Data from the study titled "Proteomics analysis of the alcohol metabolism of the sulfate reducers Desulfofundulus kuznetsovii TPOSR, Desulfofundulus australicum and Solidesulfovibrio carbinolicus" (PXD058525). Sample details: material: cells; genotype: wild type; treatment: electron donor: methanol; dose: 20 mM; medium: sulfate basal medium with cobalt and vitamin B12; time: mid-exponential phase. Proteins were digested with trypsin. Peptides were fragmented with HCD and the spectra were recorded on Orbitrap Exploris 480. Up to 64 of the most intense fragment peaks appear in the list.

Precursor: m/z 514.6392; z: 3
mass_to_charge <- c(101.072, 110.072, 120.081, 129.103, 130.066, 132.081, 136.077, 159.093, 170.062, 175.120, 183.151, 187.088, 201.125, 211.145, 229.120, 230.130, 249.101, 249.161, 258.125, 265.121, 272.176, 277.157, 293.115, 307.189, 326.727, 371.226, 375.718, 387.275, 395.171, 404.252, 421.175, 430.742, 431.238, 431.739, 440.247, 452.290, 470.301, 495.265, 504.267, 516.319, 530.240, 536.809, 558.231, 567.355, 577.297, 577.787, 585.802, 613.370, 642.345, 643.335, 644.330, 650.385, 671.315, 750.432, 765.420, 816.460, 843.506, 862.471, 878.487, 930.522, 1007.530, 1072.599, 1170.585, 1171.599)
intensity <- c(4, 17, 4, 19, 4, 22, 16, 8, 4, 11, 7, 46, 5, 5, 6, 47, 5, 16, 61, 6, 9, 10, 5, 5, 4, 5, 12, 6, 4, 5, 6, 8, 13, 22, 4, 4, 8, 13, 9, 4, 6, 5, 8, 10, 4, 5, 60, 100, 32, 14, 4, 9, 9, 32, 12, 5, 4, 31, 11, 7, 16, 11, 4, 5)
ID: VEKIPLPDFVKEK (99%)
Modifications: none
Calculated mass: 1540.8865 Da
Precursor error: +6.0 ppm
Share of listed intensity explained: 16%
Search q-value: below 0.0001
Precursor neutral mass: 1540.896 Da
Order taken from the database: V1-E2, K3-I4, F9-V10, K11-K13
Matched peaks: 120.08: imm(F), 129.10: y1-H2O, 201.13: a2, 229.12: b2, 404.25: y3, 431.74: y7²⁺, 452.29: b4-H2O, 470.30: b4, 536.81: y9²⁺, 567.36: b5, 650.39: y5, 765.42: y6, 862.47: y7
Looks chimeric with: AWIYEQHPELVR, charge 3, m/z 514.27; its peaks: 175.12: y1, 258.13: b2, 387.28: y3, 516.32: y4, 613.37: y5, 750.43: y6, 878.49: y7, 1007.53: y8